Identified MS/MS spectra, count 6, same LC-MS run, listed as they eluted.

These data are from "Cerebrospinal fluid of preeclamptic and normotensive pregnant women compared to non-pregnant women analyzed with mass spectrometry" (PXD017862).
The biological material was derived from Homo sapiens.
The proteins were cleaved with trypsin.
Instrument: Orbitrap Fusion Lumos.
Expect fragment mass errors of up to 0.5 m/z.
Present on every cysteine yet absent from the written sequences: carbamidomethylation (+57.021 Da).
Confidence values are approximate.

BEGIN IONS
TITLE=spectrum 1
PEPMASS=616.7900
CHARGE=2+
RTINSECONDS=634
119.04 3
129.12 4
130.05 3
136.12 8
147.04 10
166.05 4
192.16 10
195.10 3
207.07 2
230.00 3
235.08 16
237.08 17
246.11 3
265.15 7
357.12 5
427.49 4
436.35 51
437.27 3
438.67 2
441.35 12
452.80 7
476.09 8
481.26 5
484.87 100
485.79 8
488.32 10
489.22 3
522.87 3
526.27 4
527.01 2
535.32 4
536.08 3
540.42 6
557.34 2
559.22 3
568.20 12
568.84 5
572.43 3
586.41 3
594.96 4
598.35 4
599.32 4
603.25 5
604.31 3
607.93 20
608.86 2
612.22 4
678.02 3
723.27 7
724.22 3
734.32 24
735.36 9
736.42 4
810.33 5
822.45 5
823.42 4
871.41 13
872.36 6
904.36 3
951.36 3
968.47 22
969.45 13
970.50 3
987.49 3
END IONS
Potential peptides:
#1 YTPHMDNQVK 0.99
Modifications: none
Bonds covered: 7 of 9
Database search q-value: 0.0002
From protein: Reelin (RELN, P78509)
Neutral mass: 1231.565 Da
Matched peaks:
484.87,y8++
436.35,y7++
734.32,y6
968.47,y8
607.93,p-H2O++
237.08,a2
871.41,y7
969.45,y8 isotope
147.04,y1
488.32,y4
735.36,y6 isotope
265.15,b2
872.36,y7 isotope
603.25,y5
481.26,b4-H2O
129.12,y1-H2O
612.22,b5-H2O
489.22,y4 isotope
246.11,y2
987.49,b8
604.31,y5 isotope

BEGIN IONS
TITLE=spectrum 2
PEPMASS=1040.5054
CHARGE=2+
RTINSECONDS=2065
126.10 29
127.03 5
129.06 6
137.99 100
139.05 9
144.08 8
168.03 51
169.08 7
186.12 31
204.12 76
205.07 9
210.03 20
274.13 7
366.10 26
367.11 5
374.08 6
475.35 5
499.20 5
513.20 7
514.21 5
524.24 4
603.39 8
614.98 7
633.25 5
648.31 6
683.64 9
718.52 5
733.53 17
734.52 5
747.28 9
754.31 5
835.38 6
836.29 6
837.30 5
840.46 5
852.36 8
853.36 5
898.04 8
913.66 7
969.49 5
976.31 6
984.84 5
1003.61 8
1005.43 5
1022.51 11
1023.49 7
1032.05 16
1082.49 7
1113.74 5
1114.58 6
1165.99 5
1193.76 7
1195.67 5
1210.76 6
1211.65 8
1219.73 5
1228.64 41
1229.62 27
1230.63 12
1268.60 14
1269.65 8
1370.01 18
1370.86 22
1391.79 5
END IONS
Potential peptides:
#1 LGDSMANYPQGLDDKTNIK 0.90
Modifications: none
Bonds covered: 8 of 18
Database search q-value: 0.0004
From protein: Neuritin (NRN1, Q9NPD7)
Neutral mass: 2078.996 Da
Matched peaks:
1228.64,y11
603.39,y5
852.36,b8
1003.61,y9
898.04,y16++
1211.65,y11-NH3
614.98,y11++
835.38,b8-NH3
374.08,y3
129.06,y1-H2O
1114.58,y10-NH3
1210.76,y11-H2O
1113.74,y10-H2O
718.52,y6
853.36,b8 isotope
475.35,y4
1391.79,y12

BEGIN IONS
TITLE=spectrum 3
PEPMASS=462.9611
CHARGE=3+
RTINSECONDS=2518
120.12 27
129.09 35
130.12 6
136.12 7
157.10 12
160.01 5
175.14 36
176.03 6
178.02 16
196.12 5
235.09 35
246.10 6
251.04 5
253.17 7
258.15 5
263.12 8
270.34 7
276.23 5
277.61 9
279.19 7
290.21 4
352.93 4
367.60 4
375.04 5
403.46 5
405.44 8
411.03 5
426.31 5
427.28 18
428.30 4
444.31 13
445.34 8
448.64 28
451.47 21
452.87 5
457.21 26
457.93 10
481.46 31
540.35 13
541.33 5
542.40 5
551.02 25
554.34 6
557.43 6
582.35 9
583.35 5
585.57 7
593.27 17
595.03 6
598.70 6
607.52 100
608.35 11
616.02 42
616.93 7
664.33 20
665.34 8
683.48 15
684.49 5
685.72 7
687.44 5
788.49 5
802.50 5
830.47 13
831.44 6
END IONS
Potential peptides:
#1 GVLRGVTFLLRR 0.99
Modifications: none
Bonds covered: 8 of 11
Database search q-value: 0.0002
From protein: Alpha-1B-glycoprotein (A1BG, P04217)
Neutral mass: 1385.861 Da
Matched peaks:
616.02,y10++
175.14,y1
129.09,a2
481.46,y8++
120.12,Imm-F
457.21,p-H2O+++
427.28,y3-NH3
683.48,b7
444.31,y3
830.47,b8
540.35,y4-NH3
157.10,b2
582.35,b6
279.19,y4++
831.44,b8 isotope
557.43,y4
687.44,y5-NH3
684.49,b7 isotope
541.33,y4-NH3 isotope
452.87,y7++
788.49,y6-NH3
428.30,y3-NH3 isotope

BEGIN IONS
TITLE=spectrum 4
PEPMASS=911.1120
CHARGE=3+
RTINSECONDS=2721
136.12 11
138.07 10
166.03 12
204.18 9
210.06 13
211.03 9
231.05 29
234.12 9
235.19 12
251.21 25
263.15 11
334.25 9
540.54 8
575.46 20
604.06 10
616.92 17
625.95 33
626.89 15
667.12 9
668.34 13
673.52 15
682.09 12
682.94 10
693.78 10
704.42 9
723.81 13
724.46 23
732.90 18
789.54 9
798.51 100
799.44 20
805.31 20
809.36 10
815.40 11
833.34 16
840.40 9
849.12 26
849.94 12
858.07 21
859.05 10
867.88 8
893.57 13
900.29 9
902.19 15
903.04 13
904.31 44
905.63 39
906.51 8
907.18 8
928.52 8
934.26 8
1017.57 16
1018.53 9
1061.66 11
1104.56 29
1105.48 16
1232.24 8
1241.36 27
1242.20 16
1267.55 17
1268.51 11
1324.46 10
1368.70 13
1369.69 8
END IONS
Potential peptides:
#1 IHATDRDPQDTLTYSLAEEETLGR 0.99
Modifications: none
Bonds covered: 10 of 23
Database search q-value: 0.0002
From protein: Protocadherin Fat 2 (FAT2, Q9NYQ8)
Neutral mass: 2730.314 Da
Matched peaks:
904.31,y8
625.95,b11++
1104.56,y10
1241.36,y22++
251.21,b2
858.07,b15++
575.46,y5 or b10++
1267.55,y11
1017.57,y9
833.34,y7
1105.48,y10 isotope
673.52,b12-H2O++
1368.70,y12
1268.51,y11 isotope
136.12,Imm-Y
815.40,y7-H2O
809.36,b7
1018.53,y9 isotope
704.42,y6
1369.69,y12 isotope

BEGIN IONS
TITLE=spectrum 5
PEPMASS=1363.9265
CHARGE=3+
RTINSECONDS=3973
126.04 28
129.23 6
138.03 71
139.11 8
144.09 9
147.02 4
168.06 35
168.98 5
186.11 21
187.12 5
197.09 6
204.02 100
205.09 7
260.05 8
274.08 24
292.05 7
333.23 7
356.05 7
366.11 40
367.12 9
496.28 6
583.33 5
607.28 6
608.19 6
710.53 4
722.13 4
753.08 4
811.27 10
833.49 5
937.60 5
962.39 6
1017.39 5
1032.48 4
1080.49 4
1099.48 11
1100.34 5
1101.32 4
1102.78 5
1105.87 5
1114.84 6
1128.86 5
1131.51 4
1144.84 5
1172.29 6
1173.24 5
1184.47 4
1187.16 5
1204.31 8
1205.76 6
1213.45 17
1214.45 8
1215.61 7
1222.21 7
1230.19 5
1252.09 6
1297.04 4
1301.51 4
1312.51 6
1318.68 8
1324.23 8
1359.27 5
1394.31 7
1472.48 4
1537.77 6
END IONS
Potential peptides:
#1 KYSLDPEEIENWVTEGPSEDEAVCVNCQNNSYGEK 0.95
Modifications: only the fixed ones
Bonds covered: 15 of 34
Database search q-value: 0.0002
From protein: Multiple epidermal growth factor-like domains protein 8 (MEGF8, Q7Z7M0)
Neutral mass: 4088.758 Da
Matched peaks:
274.08,b2-H2O
1213.45,y10
1099.48,y9
811.27,y7
1204.31,b10
1318.68,b11
1214.45,y10 isotope
333.23,y3
962.39,b8
607.28,b5
496.28,y4
1312.51,y11
833.49,b7
1128.86,y20++
583.33,y5
1472.48,y12
1301.51,b11-NH3
147.02,y1

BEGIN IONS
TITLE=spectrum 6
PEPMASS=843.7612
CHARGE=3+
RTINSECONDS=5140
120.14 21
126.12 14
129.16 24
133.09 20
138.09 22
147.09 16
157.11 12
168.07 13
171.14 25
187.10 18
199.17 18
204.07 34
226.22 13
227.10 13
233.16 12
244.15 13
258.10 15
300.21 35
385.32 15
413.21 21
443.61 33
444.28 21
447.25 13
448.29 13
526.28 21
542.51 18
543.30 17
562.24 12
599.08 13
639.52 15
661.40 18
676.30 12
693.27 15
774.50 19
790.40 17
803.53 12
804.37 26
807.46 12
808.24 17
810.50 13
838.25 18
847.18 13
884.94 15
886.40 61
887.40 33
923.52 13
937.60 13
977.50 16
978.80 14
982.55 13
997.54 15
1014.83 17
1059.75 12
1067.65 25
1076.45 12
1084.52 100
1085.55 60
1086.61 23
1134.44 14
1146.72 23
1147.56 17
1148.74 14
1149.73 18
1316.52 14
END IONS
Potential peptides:
#1 GEILLLECFAEGLPTPQVDWNK 0.99
Modifications: only the fixed ones
Bonds covered: 12 of 21
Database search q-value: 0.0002
From protein: Neural cell adhesion molecule L1-like protein (CHL1, O00533)
Neutral mass: 2528.262 Da
Matched peaks:
1084.52,y9
886.40,y7
1085.55,y9 isotope
300.21,b3
887.40,y7 isotope
443.61,y7++
1146.72,b10
120.14,Imm-F
413.21,b4
526.28,b5
661.40,y5
187.10,b2
1147.56,b10 isotope
147.09,y1
639.52,b6
244.15,y2-NH3
447.25,y3
562.24,y4